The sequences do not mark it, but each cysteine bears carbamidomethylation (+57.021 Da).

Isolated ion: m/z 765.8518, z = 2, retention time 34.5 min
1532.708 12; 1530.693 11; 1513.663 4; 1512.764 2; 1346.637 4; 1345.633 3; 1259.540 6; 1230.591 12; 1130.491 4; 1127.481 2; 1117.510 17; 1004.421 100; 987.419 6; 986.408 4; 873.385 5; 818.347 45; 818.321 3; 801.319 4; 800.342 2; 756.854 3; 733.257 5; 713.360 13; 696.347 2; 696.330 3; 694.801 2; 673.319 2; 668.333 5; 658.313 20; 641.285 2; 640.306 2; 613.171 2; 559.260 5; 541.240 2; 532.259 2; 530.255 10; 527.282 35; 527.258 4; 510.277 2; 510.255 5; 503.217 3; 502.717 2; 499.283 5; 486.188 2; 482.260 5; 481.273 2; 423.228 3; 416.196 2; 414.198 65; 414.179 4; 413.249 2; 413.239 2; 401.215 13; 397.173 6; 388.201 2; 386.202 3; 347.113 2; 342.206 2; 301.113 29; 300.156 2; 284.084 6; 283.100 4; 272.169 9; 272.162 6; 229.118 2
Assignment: NADLIWCQEEPR [99%]
Formula: C65H99N19O22S
Explained intensity: 83%
Protein: 2-oxoglutarate dehydrogenase E1 component (sucA, A0A0H3C4B5)
Location: 918-929
Measured neutral mass: 1529.689 Da
Fragment matches:
int. DL 229.118
y2 272.169
b3-H2O 283.100
b3-NH3 284.084
int. ADL 300.156
b3 301.113
a4 386.202
b4-NH3 397.173
y3 401.215
int. ADLI 413.239
b4 414.198
y7++ 502.717
b5-NH3 510.255
b5 527.282
y4 530.255
y8++ 559.260
y5-H2O 640.306
y5-NH3 641.285
y5 658.313
y10++ 673.319
b6-NH3 696.330
b6 713.360
precursor-H2O++ 756.854
y6-H2O 800.342
y6-NH3 801.319
y6 818.347
b7 873.385
y7-H2O 986.408
y7 1004.421
y8 1117.510
b9 1130.491
y9 1230.591
b10 1259.540
y10 1345.633
y10 iso1 1346.637
precursor 1530.693

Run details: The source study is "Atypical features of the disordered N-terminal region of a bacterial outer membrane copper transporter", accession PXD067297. Origin (species): Caulobacter vibrioides NA1000. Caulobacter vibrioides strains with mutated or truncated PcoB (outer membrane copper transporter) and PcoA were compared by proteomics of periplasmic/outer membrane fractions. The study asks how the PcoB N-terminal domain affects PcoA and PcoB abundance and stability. Conditions of this sample: strain: NA1000; medium: PYE. The digestion used trypsin. Run on timsTOF Pro.